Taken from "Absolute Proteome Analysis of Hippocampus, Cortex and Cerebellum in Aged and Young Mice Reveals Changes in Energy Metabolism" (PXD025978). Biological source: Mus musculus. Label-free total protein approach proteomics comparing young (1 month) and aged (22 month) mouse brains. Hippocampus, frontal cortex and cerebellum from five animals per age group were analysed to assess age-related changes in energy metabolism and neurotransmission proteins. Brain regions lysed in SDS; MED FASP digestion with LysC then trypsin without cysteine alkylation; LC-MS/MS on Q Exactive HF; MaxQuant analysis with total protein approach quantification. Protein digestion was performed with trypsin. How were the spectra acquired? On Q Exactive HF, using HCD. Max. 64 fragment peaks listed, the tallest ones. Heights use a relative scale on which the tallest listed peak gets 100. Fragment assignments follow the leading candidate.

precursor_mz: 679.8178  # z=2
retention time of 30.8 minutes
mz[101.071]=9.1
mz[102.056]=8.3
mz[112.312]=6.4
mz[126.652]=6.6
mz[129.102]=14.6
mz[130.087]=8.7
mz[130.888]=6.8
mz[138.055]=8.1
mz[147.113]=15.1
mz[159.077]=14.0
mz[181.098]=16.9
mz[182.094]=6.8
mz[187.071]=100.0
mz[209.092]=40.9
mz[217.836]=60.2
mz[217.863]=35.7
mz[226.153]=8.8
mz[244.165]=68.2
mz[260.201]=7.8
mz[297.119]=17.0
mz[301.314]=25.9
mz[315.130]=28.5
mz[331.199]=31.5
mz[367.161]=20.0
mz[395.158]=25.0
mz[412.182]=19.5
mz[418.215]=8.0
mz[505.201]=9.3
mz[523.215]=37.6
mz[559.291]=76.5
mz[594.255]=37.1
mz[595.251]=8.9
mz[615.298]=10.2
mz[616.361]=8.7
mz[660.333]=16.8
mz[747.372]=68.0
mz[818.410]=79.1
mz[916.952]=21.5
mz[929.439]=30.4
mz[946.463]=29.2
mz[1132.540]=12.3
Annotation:
| m/z | ion |
|---|---|
| 147.113 | y1 |
| 244.165 | y2 |
| 331.199 | y3 |
| 559.291 | y5 |
| 660.333 | y6 |
| 747.372 | y7 |
| 818.410 | y8 |
| 946.463 | y9 |
| 1132.540 | y11 |
| 615.298 | y12++ |
| 129.102 | y1-H2O |
| 130.087 | y1-NH3 |
| 226.153 | y2-H2O |
| 929.439 | y9-NH3 |
| 209.092 | b2-H2O |
| 395.158 | b4-H2O |
| 523.215 | b5-H2O |
| 594.255 | b6-H2O |
| 102.056 | a1 |
| 159.077 | AS internal |
| 187.071 | GE internal |
| 297.119 | GEQ-H2O internal |
| 315.130 | GEQ internal |
| 412.182 | PGEQ internal |
| 101.071 | Imm-Q |
Best hit: EPGEQASTPMSPK (very strong, 99%)
Modifications: none
Theoretical neutral mass: 1357.6184 Da
Matched intensity: 76%
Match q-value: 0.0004
Organism: Mus musculus
Neutral mass: 1357.621 Da
Order taken from the database: G3-E4, P9-M10